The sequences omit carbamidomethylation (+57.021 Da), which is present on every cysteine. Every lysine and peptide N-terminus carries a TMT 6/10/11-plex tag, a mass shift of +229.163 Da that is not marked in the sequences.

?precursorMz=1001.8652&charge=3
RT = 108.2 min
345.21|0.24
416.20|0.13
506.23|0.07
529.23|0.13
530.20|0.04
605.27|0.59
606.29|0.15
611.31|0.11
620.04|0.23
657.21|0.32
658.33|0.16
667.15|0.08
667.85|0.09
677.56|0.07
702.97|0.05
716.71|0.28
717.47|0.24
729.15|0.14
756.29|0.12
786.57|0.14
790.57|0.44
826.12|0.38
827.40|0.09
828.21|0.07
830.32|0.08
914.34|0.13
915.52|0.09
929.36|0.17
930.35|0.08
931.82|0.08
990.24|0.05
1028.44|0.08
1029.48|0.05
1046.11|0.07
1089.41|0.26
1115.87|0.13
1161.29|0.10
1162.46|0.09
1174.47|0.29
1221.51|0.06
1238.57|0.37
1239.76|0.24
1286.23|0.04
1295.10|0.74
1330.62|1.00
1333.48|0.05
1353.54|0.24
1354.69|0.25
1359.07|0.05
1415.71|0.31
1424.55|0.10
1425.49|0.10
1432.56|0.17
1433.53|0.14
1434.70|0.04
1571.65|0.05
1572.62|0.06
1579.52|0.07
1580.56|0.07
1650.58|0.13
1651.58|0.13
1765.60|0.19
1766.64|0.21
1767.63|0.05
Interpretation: IYVPQVCEDVFADPLNSAVQLAGLR - 99%
Modified residues: only the fixed ones
Calculated mass: 3002.5738 Da
Error: -0.0 ppm
Backbone bonds with an ion: 21 of 24
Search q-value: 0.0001
Organism: Mus musculus
Precursor neutral mass: 3002.574 Da
Order not shown by the fragments: I1-Y2, P4-Q5, E8-D9
Peak labels: 1330.62 [b22^2]; 1295.10 [b21^2]; 605.27 [b3]; 790.57 [b11^2]; 826.12 [b12^2]; 1238.57 [y12]; 657.21 [y6]; 1415.71 [b24^2]; 1174.47 [b19^2]; 716.71 [b10^2]; 1089.41 [b7]; 1354.69 [y13 iso1]; 1239.76 [y12 iso1]; 1353.54 [y13]; 345.21 [y3]; 620.04 [y12^2]; 1766.64 [b13 iso1]; 1765.60 [b13]; 1432.56 [b10]; 929.36 [b6]; 658.33 [y6 iso1]; 606.29 [b3 iso1]; 1433.53 [b10 iso1]; 786.57 [y15^2]; 1651.58 [b12 iso1]; 529.23 [y5]; 1115.87 [b18-H2O^2 or b18-NH3^2]; 1650.58 [b12]; 416.20 [y4]; 914.34 [y9]; 756.29 [y7]; 611.31 [y12-NH3^2 or y12-H2O^2]; 1424.55 [y14]; 1425.49 [y14 iso1]; 915.52 [y9 iso1]; 827.40 [y8]; 1028.44 [y10]; 830.32 [b5]; 931.82 [b14^2]; 930.35 [b6 iso1]; 667.15 [b9^2]; 506.23 [b2]; 1579.52 [b11]; 1580.56 [b11 iso1]; 1221.51 [y12-NH3]; 1571.65 [y15]; 1333.48 [b9]; 1029.48 [y10 iso1]; 1359.07 [b23^2]; 530.20 [y5 iso1]

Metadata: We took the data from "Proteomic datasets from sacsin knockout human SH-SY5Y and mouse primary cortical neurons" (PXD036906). The analysed material came from Mus musculus. For digestion, trypsin was used. Spectra were acquired by CID fragmentation. Low-resolution MS/MS; allow 0.5 m/z on fragment masses.